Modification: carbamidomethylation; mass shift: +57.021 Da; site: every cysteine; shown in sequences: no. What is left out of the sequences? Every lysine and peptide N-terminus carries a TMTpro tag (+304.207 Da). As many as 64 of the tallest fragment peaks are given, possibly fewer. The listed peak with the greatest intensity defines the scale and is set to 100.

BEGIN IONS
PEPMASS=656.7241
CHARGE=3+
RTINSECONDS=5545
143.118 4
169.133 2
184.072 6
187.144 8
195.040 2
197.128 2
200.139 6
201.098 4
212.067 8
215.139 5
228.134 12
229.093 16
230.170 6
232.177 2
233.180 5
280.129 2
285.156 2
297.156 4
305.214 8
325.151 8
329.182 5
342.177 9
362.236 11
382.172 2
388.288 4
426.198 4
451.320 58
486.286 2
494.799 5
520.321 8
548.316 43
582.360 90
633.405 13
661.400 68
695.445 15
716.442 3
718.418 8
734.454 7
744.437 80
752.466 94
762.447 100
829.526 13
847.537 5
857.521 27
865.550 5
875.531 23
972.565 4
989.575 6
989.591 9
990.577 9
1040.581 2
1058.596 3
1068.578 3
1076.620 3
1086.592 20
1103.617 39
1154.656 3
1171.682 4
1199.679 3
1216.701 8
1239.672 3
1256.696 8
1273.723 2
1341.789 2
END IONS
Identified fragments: 762.447 = b4, 752.466 = y4, 582.360 = y2, 744.437 = b4-H2O, 661.400 = b3, 451.320 = y1, 548.316 = b2, 1103.617 = b7, 857.521 = b5-H2O, 875.531 = b5, 1086.592 = b7-NH3, 229.093 = int(NN), 695.445 = y3, 633.405 = a3, 228.134 = int(IN), 362.236 = b1, 342.177 = int(INN), 187.144 = int(LT-CO), 1216.701 = b8, 1256.696 = b9-NH3, 520.321 = a2, 305.214 = intact tag, 734.454 = y4-H2O, 989.575 = b6, 200.139 = int(IN-CO), 215.139 = int(LT), 865.550 = y5, 329.182 = int(TIN), 847.537 = a5, 201.098 = int(NN-CO), 1199.679 = b8-NH3, 197.128 = int(LT-H2O), 285.156 = int(NIG), 1273.723 = b9
Best candidate: GWLTINNIGIMK
P(correct): 99%
Elemental formula: C78[13C]14H152N18[15N]4O22S; Share of listed intensity explained: 86%; Backbone bonds with an ion: 11 of 11; Protein's organism: Rattus norvegicus; Stretches of unproven order: none

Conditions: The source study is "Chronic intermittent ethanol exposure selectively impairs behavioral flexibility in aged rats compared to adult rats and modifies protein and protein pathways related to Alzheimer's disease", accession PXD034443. Biological source: Rattus norvegicus. Recorded for this sample: material: hippocampus; time: aged (70 weeks old at start); tmt mix: ethanol gavage and water gavage rats; fraction: 2. enzyme=trypsin. MS used: Q Exactive HF.